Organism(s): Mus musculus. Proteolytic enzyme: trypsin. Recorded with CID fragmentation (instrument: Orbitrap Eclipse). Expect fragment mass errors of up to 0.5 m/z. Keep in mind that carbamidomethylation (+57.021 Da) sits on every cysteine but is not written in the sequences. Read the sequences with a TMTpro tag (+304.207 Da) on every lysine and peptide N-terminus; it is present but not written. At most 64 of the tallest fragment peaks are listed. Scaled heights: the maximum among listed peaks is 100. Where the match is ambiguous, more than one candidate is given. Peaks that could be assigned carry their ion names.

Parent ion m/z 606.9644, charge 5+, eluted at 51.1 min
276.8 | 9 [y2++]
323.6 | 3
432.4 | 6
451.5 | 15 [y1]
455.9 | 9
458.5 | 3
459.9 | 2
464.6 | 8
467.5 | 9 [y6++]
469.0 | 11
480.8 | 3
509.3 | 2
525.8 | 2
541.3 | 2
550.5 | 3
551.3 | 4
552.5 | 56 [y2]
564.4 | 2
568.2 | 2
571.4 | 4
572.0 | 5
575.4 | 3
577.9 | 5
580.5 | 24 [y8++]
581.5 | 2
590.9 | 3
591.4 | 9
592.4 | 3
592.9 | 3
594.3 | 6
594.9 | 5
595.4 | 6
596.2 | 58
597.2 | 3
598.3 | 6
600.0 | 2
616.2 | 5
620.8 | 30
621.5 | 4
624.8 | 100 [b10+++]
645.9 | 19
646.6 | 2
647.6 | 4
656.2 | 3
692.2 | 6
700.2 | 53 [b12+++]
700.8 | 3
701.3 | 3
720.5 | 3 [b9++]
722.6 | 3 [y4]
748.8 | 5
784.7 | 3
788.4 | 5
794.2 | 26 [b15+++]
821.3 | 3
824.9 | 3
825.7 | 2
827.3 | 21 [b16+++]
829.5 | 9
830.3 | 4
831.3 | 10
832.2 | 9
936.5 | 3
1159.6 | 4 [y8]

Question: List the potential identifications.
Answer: KTEAATTAGKPEPNAVTK
Est. probability: 95%